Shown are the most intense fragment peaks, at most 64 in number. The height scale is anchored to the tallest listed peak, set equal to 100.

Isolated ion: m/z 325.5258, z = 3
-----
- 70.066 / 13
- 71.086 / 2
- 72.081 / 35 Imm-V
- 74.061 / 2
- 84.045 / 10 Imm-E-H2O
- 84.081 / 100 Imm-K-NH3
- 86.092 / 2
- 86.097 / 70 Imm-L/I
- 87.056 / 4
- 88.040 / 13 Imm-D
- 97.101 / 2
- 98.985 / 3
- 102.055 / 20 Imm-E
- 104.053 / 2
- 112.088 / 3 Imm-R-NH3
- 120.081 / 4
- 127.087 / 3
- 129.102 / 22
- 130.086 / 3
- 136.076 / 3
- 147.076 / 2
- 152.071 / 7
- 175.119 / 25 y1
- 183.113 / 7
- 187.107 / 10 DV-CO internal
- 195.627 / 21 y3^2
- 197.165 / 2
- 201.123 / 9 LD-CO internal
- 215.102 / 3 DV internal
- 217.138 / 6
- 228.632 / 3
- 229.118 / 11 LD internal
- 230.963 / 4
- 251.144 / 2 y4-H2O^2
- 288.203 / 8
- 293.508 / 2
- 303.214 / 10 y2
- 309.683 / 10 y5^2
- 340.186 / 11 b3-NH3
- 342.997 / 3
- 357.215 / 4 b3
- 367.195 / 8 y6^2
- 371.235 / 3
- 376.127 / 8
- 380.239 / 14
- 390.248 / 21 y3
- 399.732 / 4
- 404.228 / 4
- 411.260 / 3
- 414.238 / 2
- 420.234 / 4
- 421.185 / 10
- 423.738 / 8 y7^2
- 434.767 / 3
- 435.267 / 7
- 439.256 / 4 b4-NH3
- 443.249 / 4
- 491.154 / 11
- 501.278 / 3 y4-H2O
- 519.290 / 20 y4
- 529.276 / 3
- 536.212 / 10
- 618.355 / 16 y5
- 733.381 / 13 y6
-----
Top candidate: KLDVESKR
Probability: 0.99
Mods: none
Elemental formula: C41H75N13O14
Precursor mass error: -0.1 ppm
Intensity explained: 69%
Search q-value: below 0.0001
Protein: Lysophosphatidic acid:oleoyl-CoA acyltransferase 1 (LOA1, Q06508)
Species: Saccharomyces cerevisiae

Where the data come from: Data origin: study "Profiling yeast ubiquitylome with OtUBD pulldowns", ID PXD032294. The sample is from Saccharomyces cerevisiae. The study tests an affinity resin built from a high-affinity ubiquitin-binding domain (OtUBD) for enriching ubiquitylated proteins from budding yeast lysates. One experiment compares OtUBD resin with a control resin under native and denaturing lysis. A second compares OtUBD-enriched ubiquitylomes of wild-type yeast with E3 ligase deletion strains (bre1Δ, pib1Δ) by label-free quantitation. Sample conditions: material: whole cell lysate, affinity pulldown eluate; medium: YPD; time: mid-exponential phase. Enzyme used for proteolysis: trypsin. These spectra were measured on Q Exactive.